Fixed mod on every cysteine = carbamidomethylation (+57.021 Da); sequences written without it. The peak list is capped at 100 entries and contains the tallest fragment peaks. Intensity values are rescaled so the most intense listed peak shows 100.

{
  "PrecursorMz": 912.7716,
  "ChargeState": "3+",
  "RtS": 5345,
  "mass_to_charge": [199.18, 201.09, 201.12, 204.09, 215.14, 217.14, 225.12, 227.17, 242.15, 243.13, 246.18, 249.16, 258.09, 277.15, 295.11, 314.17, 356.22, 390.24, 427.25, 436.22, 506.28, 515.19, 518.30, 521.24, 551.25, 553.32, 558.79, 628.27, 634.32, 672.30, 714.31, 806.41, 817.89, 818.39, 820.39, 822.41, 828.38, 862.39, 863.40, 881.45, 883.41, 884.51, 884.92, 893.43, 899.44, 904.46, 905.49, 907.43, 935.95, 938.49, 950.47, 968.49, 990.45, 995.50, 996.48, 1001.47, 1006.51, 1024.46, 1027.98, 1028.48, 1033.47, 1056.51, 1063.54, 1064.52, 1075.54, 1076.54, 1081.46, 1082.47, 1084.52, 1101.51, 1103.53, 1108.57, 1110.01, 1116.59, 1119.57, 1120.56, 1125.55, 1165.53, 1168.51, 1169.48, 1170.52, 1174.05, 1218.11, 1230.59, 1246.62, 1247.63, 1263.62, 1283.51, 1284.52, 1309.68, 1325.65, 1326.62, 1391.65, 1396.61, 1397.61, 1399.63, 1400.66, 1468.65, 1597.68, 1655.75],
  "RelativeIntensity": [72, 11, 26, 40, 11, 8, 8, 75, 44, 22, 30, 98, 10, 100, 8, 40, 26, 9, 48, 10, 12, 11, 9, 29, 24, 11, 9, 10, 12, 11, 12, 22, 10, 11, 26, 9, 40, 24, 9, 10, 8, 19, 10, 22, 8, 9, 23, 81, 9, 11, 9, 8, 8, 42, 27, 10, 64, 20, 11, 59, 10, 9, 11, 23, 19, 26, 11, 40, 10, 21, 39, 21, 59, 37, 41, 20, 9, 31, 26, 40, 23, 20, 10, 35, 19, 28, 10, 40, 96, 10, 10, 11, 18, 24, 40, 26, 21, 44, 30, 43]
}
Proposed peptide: YLLQYGETIPCEQLVSWLCDVK with a sodium ion in place of a proton (+21.982 Da) (unlocalised) 90%
Protein match: Proteasome subunit alpha type (A0A7M7QWT6); Position in protein: 97-118; Neutral mass: 2735.293 Da
Labelled peaks: 246.18 is y2, 249.16 is a2, 277.15 is b2, 390.24 is b3, 518.30 is b4, 521.24 is y4, 634.32 is y5, 820.39 is y6, 828.38 is y13^2+, 884.92 is y14^2+, 907.43 is y7, 950.47 is b8-H2O, 1006.51 is y8, 1028.48 is y17^2+, 1063.54 is b9-H2O, 1064.52 is b9-NH3, 1110.01 is y18^2+, 1119.57 is y9, 1165.53 is y19-NH3^2+, 1174.05 is y19^2+, 1230.59 is y20^2+, 1247.63 is y10, 1655.75 is y13

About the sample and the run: The sample was sourced from Nasonia vitripennis. The protein sample was treated with trypsin for digestion. Data were collected on Q Exactive HF.